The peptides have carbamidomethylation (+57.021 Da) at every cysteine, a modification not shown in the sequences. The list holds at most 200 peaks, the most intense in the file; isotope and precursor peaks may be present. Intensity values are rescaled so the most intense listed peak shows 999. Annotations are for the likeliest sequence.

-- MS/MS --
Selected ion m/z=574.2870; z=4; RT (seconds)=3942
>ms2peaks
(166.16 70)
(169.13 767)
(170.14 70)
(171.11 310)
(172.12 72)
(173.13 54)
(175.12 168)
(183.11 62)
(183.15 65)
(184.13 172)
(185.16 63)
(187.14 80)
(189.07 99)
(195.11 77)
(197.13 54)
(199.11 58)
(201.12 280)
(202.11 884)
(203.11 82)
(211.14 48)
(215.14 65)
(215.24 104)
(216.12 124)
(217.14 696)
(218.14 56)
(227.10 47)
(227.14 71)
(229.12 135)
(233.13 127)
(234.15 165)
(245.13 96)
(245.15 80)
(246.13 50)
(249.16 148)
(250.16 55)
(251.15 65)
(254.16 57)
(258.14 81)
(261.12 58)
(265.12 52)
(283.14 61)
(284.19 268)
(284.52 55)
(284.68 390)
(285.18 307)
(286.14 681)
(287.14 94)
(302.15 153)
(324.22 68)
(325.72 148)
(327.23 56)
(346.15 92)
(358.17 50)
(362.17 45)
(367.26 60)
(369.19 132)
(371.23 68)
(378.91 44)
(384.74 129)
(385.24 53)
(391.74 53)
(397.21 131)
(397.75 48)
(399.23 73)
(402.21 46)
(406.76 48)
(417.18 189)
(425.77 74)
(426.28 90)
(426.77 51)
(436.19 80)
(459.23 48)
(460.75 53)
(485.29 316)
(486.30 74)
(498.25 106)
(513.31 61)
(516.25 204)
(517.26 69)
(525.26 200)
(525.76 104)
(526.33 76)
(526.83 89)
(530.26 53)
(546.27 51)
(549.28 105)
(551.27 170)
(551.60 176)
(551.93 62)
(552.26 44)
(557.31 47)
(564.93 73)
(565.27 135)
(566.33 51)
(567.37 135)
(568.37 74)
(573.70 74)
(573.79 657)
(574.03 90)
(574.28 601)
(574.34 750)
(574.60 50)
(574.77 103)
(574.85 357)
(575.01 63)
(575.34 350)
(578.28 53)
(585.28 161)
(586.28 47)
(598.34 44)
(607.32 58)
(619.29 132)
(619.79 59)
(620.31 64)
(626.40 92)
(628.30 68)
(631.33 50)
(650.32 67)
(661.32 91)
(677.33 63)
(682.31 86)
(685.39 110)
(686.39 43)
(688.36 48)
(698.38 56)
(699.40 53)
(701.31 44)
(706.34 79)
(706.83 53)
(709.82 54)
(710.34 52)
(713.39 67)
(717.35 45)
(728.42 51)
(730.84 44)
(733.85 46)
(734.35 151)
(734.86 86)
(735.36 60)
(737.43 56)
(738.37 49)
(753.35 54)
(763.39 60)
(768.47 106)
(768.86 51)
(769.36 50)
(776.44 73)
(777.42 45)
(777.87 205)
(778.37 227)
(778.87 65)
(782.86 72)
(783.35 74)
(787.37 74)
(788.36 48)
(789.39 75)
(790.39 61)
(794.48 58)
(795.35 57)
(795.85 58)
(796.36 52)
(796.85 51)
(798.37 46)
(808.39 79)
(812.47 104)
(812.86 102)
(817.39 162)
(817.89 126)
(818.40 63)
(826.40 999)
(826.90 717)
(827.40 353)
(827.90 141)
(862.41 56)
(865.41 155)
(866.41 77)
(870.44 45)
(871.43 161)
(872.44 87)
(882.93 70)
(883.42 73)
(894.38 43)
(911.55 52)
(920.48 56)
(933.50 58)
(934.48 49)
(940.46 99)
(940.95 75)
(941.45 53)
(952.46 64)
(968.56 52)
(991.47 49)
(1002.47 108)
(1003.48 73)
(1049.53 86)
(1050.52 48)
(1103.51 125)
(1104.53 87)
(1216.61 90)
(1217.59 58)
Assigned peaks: 234.15: y2 +SK | 397.21: y3 +Y | 199.11: y3 2+ | 498.25: y4 +T | 661.32: y5 +Y | 808.39: y6 +F | 865.41: y7 +G | 1002.47: y8 +H | 1103.51: y9 +T | 1216.61: y10 +L | 677.33: y11 2+ +H | 734.35: y13 2+ +GG | 777.87: y14 2+ +S | 826.40: y15 2+ +P | 551.27: y15 3+ | 882.93: y16 2+ +L | 940.46: y17 2+ +D | 245.13: b2 +IM | 302.15: b3 +G | 530.26: b5 +LD | 768.86: y14-H2O 2+ | 817.39: y15-H2O 2+ | 217.14: a2 | 574.28: prec 4+ | 286.14: internal GLD | 399.23: internal GLDL | 417.18: internal MGLD | 436.19: internal PSGGH | 549.28: internal PSGGHL | 218.14: a2 isotope | 287.14: internal GLD isotope | 551.60: y15 3+ isotope | 551.93: y15 3+ 2nd isotope | 552.26: y15 3+ 3rd isotope | 734.86: y13 2+ isotope | 735.36: y13 2+ 2nd isotope | 769.36: y14-H2O 2+ isotope | 778.37: y14 2+ isotope | 778.87: y14 2+ 2nd isotope | 817.89: y15-H2O 2+ isotope | 818.40: y15-H2O 2+ 2nd isotope | 826.90: y15 2+ isotope | 827.40: y15 2+ 2nd isotope | 827.90: y15 2+ 3rd isotope | 866.41: y7 isotope | 1003.48: y8 isotope | 1104.53: y9 isotope
Suggested sequence: IMGLDLPSGGHLTHGFYTYSK
Est. probability: 0.99
Alternative assignments: none close
Modifications: none
Formula: C105H156N26O30S
Explained intensity: 34%
Bond coverage: 17 of 20
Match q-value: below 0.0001
Taxon: Ectocarpus siliculosus
Order not shown by the fragments: I1-M2, S20-K21

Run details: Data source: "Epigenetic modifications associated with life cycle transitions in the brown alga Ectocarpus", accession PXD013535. Sample: Ectocarpus siliculosus. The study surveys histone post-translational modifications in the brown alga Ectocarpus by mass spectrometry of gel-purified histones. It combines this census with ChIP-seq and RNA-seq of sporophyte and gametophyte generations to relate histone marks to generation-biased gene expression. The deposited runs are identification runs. Sample details: strain: Ec32; material: histones from isolated nuclei; extract: acid-extracted histones, SDS-PAGE gel band, protease digest. Enzyme: trypsin. For these measurements the instrument was Q Exactive HF-X and fragmentation was done by HCD.